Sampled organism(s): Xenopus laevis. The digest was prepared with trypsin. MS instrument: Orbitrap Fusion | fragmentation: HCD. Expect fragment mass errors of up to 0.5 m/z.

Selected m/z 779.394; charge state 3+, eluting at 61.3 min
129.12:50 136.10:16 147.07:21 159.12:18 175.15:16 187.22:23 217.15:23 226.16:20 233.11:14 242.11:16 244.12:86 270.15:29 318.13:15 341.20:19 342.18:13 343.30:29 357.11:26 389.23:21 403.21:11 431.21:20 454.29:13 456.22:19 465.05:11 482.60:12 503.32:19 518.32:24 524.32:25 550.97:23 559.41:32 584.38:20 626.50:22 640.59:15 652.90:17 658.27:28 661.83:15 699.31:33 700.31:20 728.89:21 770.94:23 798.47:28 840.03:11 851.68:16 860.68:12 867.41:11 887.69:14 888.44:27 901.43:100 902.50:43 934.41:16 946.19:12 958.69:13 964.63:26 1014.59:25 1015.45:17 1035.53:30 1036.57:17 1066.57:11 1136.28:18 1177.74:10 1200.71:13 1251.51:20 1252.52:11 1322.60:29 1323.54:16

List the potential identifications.
VSTPYKEETTDAICVDIQVPK, probability 0.99

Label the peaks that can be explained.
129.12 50 y1-H2O
136.10 16 imm. Y
147.07 21 y1
159.12 18 a2
175.15 16 ?
187.22 23 b2
217.15 23 ?
226.16 20 y2-H2O
233.11 14 ?
242.11 16 ?
244.12 86 y2
270.15 29 b3-H2O
318.13 15 ?
341.20 19 ?
342.18 13 ?
343.30 29 y3
357.11 26 ?
389.23 21 ?
403.21 11 b7^2+
431.21 20 ?
454.29 13 y4-NH3
456.22 19 ?
465.05 11 ?
482.60 12 ?
503.32 19 ?
518.32 24 b9^2+
524.32 25 ?
550.97 23 ?
559.41 32 ?
584.38 20 y5
626.50 22 b11^2+
640.59 15 ?
652.90 17 b12-H2O^2+
658.27 28 b6-H2O
661.83 15 b12^2+
699.31 33 y6
700.31 20 ?
728.89 21 ?
770.94 23 ?
798.47 28 y7
840.03 11 ?
851.68 16 ?
860.68 12 ?
867.41 11 ?
887.69 14 ?
888.44 27 ?
901.43 100 y8
902.50 43 y8 13C
934.41 16 b8
946.19 12 ?
958.69 13 ?
964.63 26 ?
1014.59 25 y9
1015.45 17 y9 13C
1035.53 30 b9
1036.57 17 b9 13C
1066.57 11 y19-H2O^2+
1136.28 18 ?
1177.74 10 ?
1200.71 13 y11
1251.51 20 b11
1252.52 11 b11 13C
1322.60 29 b12
1323.54 16 b12 13C

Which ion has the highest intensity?
For m/z 901.43, the assignment is y8: the last 8 residues (CVDIQVPK), charge 1+.

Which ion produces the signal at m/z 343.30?
The peak at m/z 343.30 comes from y3, that is, the last 3 residues (VPK), charge 1+.

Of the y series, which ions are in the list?
y1, y2, y3, y5, y6, y7, y8, y9 and y11.

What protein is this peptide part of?
LOC733268 protein (LOC733268, Q4V7H4), residues 131 to 151; number of other genes with the same peptide: 1.